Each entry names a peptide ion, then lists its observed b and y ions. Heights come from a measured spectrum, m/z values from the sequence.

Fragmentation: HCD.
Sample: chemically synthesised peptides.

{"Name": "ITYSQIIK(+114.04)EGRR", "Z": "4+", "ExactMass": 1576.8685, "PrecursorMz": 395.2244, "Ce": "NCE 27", "mz": [175.119, 194.624, 215.139, 291.507, 380.215, 388.242, 436.757, 465.234, 493.299, 557.328, 593.293, 600.844, 682.376, 702.386], "intensity": [40, 30, 70, 20, 220, 20, 600, 30, 390, 210, 30, 1000, 90, 10], "ion": ["y1", "y3++", "b2", "y6+++", "y5++", "y3", "y6++", "b4", "y7++", "y8++", "b5", "y9++", "y10++", "b11++"]}

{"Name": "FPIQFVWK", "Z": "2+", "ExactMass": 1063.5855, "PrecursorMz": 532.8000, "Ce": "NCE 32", "mz": [147.113, 245.128, 333.192, 358.213, 410.739, 432.261, 459.266, 486.271, 579.329, 633.340, 707.388, 732.408, 820.472, 917.524], "intensity": [130, 150, 250, 20, 20, 70, 1000, 130, 150, 30, 340, 50, 350, 190], "ion": ["y1", "b2", "y2", "b3", "y6++", "y3", "y7++", "b4", "y4", "b5", "y5", "b6", "y6", "y7"]}

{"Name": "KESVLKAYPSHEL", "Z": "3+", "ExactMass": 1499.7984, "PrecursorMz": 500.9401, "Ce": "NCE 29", "mz": [132.102, 173.092, 258.145, 261.145, 291.648, 373.179, 378.734, 398.203, 444.245, 460.266, 472.745, 485.235, 552.308, 557.329, 582.288, 620.838, 622.338, 685.424, 686.859, 745.352, 756.461, 816.389, 944.484], "intensity": [282, 51, 77, 77, 179, 103, 128, 179, 103, 154, 128, 128, 77, 231, 1000, 282, 462, 103, 282, 308, 77, 231, 77], "ion": ["y1", "b3++", "b2", "y2", "y5++", "y6++", "b7++", "y3", "b4", "b8++", "y8++", "y4", "b10++", "b5", "y5", "b11++", "y11++", "b6", "y12++", "y6", "b7", "y7", "y8"]}

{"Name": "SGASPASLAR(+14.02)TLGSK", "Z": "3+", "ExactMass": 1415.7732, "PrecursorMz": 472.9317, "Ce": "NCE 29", "mz": [145.061, 147.113, 216.098, 234.145, 291.166, 303.130, 430.272, 473.788, 509.306, 557.833, 601.349, 636.867, 665.378, 675.415, 746.452, 859.536, 946.568, 1017.605, 1114.658], "intensity": [240, 60, 170, 20, 40, 60, 10, 80, 140, 1000, 490, 170, 120, 10, 40, 30, 120, 70, 10], "ion": ["b2", "y1", "b3", "y2", "y3", "b4", "y8++", "y9++", "y10++", "y11++", "y12++", "y13++", "y14++", "y6", "y7", "y8", "y9", "y10", "y11"]}

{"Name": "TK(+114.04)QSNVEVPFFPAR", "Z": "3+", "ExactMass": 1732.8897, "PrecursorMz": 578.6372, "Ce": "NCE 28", "mz": [175.119, 337.167, 343.209, 344.193, 367.703, 386.701, 417.237, 451.222, 472.251, 490.277, 500.757, 559.283, 637.346, 673.326, 734.398, 772.395, 833.467, 901.437, 962.509, 1000.506], "intensity": [10, 30, 80, 20, 510, 60, 30, 70, 30, 150, 10, 10, 130, 120, 1000, 130, 90, 290, 50, 120], "ion": ["y1", "b5++", "y3", "b2", "y6++", "b6++", "y7++", "b7++", "b3", "y4", "b8++", "b4", "y5", "b5", "y6", "b6", "y7", "b7", "y8", "b8"]}

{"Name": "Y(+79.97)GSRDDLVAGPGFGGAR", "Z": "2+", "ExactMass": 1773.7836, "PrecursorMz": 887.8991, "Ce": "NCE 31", "mz": [175.119, 303.178, 360.199, 507.267, 544.192, 659.219, 661.342, 718.363, 737.873, 766.384, 774.245, 789.400, 986.398, 1001.553, 1057.435, 1114.456, 1116.580, 1231.607], "intensity": [230, 40, 170, 50, 130, 420, 350, 660, 50, 50, 1000, 770, 510, 830, 430, 250, 390, 180], "ion": ["y1", "y3", "y4", "y5", "b4", "b5", "y7", "y8", "y15++", "y16++", "b6", "y9", "b8", "y11", "b9", "b10", "y12", "y13"]}

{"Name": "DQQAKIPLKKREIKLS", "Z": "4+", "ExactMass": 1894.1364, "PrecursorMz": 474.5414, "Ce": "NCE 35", "mz": [106.050, 219.134, 244.093, 286.145, 347.229, 372.151, 404.599, 437.279, 442.294, 443.188, 484.992, 501.327, 508.671, 551.358, 557.869, 571.283, 606.395, 662.937, 684.367, 726.985, 745.457, 762.503, 873.552, 1001.647], "intensity": [230, 170, 460, 70, 70, 250, 710, 140, 120, 320, 30, 290, 140, 80, 170, 50, 1000, 110, 60, 20, 20, 20, 30, 30], "ion": ["y1", "y2", "b2", "b5++", "y3", "b3", "y10+++", "y7++", "y11+++", "b4", "y12+++", "y8++", "y13+++", "y14+++", "y9++", "b5", "y10++", "y11++", "b6", "y12++", "y6", "y13++", "y7", "y8"]}

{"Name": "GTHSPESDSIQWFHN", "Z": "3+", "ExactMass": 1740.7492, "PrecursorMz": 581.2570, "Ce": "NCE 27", "mz": [133.061, 270.120, 296.135, 366.167, 383.167, 406.164, 417.188, 422.709, 449.680, 603.267, 609.263, 696.295, 731.326, 811.322, 844.410, 898.354, 931.442, 1011.438, 1139.496], "intensity": [250, 562, 62, 188, 250, 125, 562, 62, 375, 938, 188, 125, 1000, 250, 125, 750, 125, 188, 188], "ion": ["y1", "y2", "b3", "y5++", "b4", "b8++", "y3", "y6++", "b9++", "y4", "b6", "b7", "y5", "b8", "y6", "b9", "y7", "b10", "b11"]}

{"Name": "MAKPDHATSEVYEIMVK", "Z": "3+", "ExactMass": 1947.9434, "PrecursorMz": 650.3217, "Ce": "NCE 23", "mz": [147.113, 203.085, 246.181, 331.180, 340.663, 376.181, 426.705, 470.221, 490.306, 534.743, 584.277, 619.348, 635.323, 665.808, 680.318, 730.330, 782.412, 786.872, 809.893, 852.403, 873.940, 881.480, 901.926, 909.459, 1010.523, 1097.555, 1198.602], "intensity": [455, 182, 91, 91, 182, 727, 636, 91, 182, 1000, 1000, 364, 91, 273, 91, 455, 909, 364, 1000, 182, 545, 636, 182, 455, 91, 636, 455], "ion": ["y1", "b2", "y2", "b3", "b6++", "b7++", "b8++", "b9++", "y4", "b10++", "b11++", "y5", "y11++", "b12++", "b6", "b13++", "y6", "b14++", "y14++", "b8", "y15++", "y7", "b16++", "y16++", "y8", "y9", "y10"]}